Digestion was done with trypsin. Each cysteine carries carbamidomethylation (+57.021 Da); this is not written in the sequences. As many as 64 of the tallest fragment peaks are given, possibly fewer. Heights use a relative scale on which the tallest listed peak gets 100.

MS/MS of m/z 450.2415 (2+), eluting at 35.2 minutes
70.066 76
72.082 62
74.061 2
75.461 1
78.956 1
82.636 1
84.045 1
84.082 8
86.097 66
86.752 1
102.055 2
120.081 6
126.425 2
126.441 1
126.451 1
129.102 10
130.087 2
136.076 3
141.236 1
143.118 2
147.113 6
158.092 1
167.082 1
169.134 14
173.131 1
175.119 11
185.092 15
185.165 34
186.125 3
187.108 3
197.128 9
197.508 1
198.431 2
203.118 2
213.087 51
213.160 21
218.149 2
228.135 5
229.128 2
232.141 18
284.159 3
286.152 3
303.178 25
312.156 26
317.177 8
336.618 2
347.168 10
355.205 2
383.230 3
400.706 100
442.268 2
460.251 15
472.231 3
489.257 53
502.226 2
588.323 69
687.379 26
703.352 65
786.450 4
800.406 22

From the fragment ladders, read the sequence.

The precursor sits at m/z 450.2415 with charge 2+, so the neutral mass is 898.468 Da.

Starting from water plus a proton (19.018), the y series reads from the C-terminus:
y1 175.119: +156.101 = R
y? 303.178: +128.059 = a gap, perhaps Q, or A + G
y? 489.257: +186.079 = W
y? 588.323: +99.066 = V
y? 703.352: +115.029 = D
y? 800.406: +97.054 = P
Remainder from the last y ion to MH+: 99.07 = V

From a start of one proton (1.007), the b ions read from the N-terminal end:
b2 197.128: +196.121 = a gap, perhaps P + V
b3 312.156: +115.028 = D

Partial sequence: VPDVW[128.059]R.

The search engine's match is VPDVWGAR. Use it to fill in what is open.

128.059 Da is GA, whose residues add up to 128.059.
The peptide's calculated mass is 898.466 Da.

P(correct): 0.99
Identified fragments: y1 = 175.119, y3 = 303.178, y4 = 489.257, y5 = 588.323, y6 = 703.352, y7 = 800.406, y7^2+ = 400.706, b2 = 197.128, b3 = 312.156, y1-17 = 158.092, y2-17 = 229.128, y3-17 = 286.152, y4-17 = 472.231, a2 = 169.134, a3 = 284.159, internal PD-28 = 185.092, internal PD = 213.087, imm(P) = 70.066, imm(V) = 72.082